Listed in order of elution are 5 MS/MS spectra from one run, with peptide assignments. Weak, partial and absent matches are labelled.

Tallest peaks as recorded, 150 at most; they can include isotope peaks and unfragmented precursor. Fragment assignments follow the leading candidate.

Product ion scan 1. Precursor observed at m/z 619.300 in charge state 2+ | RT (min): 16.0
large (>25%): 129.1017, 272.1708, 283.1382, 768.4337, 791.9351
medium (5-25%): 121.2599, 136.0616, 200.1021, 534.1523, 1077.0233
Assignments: 200.10 -> b2+; 272.17 -> y2+; 283.14 -> b3-H2O+; 768.43 -> y7-H3PO4+
Ranking:
1. AQTAPTKTS(+79.97)PR (likely, 80%)

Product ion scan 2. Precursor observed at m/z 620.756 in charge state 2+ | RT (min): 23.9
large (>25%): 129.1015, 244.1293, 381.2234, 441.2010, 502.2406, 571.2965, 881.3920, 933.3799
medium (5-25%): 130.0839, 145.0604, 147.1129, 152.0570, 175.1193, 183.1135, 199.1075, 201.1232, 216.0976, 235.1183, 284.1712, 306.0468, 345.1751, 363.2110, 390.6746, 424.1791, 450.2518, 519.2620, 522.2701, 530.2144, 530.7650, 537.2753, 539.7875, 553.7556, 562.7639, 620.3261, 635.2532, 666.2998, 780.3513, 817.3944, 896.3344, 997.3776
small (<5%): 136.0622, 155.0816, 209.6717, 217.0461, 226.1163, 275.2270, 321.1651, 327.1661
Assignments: 129.10 -> y1-H2O+; 130.08 -> y1-NH3+; 145.06 -> b2+; 147.11 -> y1+; 226.12 -> b3-H2O+; 244.13 -> b3+; 284.17 -> y2+; 327.17 -> b4-H2O+; 345.18 -> b4+; 363.21 -> y3-H2O+; 381.22 -> y3+; 530.21 -> y4-H2O+; 537.28 -> y5-H3PO4+; 635.25 -> y5+; 896.33 -> y7+; 933.38 -> y8-CH4SO+; 997.38 -> y8+
Ranking:
1. SGVTNM(+15.99)SS(+79.97)PHK (very likely, 95%)
2. SGVTNM(+15.99)S(+79.97)SPHK (long shot, 5%)
Mods: oxidation on M6 and phosphorylation on S8 | Monoisotopic mass: 1239.4955 Da

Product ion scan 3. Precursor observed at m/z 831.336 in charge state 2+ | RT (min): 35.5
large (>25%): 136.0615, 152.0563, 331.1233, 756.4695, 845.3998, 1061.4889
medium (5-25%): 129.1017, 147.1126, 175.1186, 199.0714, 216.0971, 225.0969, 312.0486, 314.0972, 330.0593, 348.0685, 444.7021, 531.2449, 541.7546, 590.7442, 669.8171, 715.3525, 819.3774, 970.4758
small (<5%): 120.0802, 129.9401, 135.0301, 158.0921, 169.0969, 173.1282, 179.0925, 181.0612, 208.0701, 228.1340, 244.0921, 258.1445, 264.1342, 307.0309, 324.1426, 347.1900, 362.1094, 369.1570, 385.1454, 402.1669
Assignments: 120.08 -> immonium F; 129.10 -> y1-H2O+; 147.11 -> y1+; 199.07 -> b2-NH3+; 216.10 -> b2+; 258.14 -> y2-H2O+; 314.10 -> b3-NH3+; 331.12 -> b3+; 347.19 -> y3+; 402.17 -> b4+; 531.24 -> y10-H3PO4++; 845.40 -> y8+; 1061.49 -> y10-H3PO4+
Ranking:
1. SQDATFS(+79.97)PGSEQAEK (near certain, 99%)
Mods: phosphorylation on S7 | Monoisotopic mass: 1660.6618 Da

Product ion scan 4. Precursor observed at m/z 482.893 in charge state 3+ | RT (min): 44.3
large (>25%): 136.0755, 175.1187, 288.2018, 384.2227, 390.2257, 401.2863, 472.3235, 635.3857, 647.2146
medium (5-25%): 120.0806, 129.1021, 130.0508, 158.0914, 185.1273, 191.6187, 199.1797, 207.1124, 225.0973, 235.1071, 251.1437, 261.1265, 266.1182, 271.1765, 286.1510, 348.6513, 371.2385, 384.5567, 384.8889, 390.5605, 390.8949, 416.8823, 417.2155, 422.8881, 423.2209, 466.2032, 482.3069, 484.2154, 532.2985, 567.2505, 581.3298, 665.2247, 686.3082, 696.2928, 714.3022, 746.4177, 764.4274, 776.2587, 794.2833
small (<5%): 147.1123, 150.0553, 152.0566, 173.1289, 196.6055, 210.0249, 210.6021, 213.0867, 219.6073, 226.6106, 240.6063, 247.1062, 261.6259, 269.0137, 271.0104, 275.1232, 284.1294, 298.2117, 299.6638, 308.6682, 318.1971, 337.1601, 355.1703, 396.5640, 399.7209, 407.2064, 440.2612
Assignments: 136.08 -> immonium Y; 158.09 -> y1-NH3+; 175.12 -> y1+; 185.13 -> internal-AL; 207.11 -> internal-YA-CO; 235.11 -> internal-YA; 271.18 -> y2-NH3+; 286.15 -> b2+; 288.20 -> y2+; 298.21 -> internal-ALL; 318.20 -> y5++; 355.17 -> b3-H3PO4+; 401.29 -> y3+; 472.32 -> y4+; 635.39 -> y5+; 665.22 -> b5-H2O+; 714.30 -> b6-H3PO4+; 746.42 -> y6-H2O+; 764.43 -> y6+
Ranking:
1. ERS(+79.97)ETEYALLR (very likely, 90%)
2. ERSET(+79.97)EYALLR (long shot, 10%)
Mods: phosphorylation on S3 | Monoisotopic mass: 1445.6552 Da

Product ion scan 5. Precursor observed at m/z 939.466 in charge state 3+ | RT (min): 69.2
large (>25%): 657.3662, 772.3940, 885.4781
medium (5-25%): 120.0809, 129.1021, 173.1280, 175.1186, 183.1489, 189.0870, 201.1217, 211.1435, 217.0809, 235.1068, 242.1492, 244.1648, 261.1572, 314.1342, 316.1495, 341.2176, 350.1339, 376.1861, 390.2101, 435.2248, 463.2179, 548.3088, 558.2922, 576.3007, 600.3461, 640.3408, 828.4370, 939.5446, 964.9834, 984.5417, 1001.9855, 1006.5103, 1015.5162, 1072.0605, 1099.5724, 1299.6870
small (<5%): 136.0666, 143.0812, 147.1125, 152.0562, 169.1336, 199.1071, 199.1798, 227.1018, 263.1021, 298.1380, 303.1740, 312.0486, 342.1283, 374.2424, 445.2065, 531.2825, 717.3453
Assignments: 120.08 -> immonium F; 173.13 -> a2+; 175.12 -> y1+; 183.15 -> internal-PI-CO; 201.12 -> b2+; 211.14 -> internal-PI; 235.11 -> internal-FS; 261.16 -> internal-FL; 263.10 -> internal-DF; 298.14 -> b3-H2O+; 303.17 -> y2+; 316.15 -> b3+; 350.13 -> internal-SDF; 374.24 -> internal-FLI; 376.19 -> internal-DFL; 390.21 -> y3+; 435.22 -> a4+; 445.21 -> b4-H2O+; 463.22 -> b4+; 548.31 -> a5+; 558.29 -> b5-H2O+; 576.30 -> b5+; 600.35 -> y5+; 640.34 -> y6-NH3+; 657.37 -> y6+; 772.39 -> y7+; 885.48 -> y8+; 984.54 -> y9+; 1015.52 -> y21-H3PO4++; 1072.06 -> y22-H3PO4++; 1099.57 -> y10+; 1299.69 -> y12+
Ranking:
1. LSDFLITGGGKGS(+79.97)GFSLDVIDGPISQR (likely, 80%)
2. LSDFLIT(+79.97)GGGKGSGFSLDVIDGPISQR (long shot, 10%)
3. LSDFLITGGGKGSGFS(+79.97)LDVIDGPISQR (long shot, 10%)

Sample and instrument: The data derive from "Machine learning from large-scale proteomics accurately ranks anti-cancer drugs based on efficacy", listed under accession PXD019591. organism=Homo sapiens. Recorded for this sample: material: cancer cell line. Protein digestion was performed with trypsin. Instrument for these spectra: Q Exactive Plus.